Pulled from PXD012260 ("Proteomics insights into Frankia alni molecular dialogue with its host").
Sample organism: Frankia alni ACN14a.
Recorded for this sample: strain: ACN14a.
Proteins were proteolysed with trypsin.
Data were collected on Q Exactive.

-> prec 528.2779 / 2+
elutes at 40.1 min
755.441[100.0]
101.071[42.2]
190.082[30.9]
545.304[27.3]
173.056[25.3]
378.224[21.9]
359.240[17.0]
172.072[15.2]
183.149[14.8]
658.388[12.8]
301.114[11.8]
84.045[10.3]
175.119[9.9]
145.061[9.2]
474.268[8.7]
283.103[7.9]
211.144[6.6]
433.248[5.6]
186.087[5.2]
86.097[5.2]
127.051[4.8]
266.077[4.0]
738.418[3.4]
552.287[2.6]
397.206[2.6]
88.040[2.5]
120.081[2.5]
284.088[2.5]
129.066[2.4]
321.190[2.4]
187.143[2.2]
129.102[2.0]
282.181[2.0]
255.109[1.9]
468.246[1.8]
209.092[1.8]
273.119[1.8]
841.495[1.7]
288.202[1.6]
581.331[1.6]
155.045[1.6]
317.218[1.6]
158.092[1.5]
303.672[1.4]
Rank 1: DGQPLADALR
Certainty: 99%
Close rivals: nothing close
PTMs: none
Chemical formula: C44H74N14O16
Calculated mass: 1054.5407 Da
Precursor mass error: +0.5 ppm
Explained intensity: 82%
Bonds covered: 8 of 9
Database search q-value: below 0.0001
Protein's organism: Frankia alni
Fragment ions: imm Q-NH3 at 84.045, imm L/I at 86.097, a1 at 88.040, imm Q at 101.071, a2 at 145.061, b2-H2O at 155.045, y1-NH3 at 158.092, b2 at 173.056, y1 at 175.119, int PL-CO at 183.149, int GQ at 186.087, int PL at 211.144, a3 at 273.119, int PLA at 282.181, b3-H2O at 283.103, b3-NH3 at 284.088, y2 at 288.202, b3 at 301.114, y3 at 359.240, y7 2+ at 378.224, int PLAD at 397.206, y8-H2O 2+ at 433.248, int PLADA at 468.246, y4 at 474.268, y5 at 545.304, int PLADAL at 581.331, y6 at 658.388, y7-NH3 at 738.418, y7 at 755.441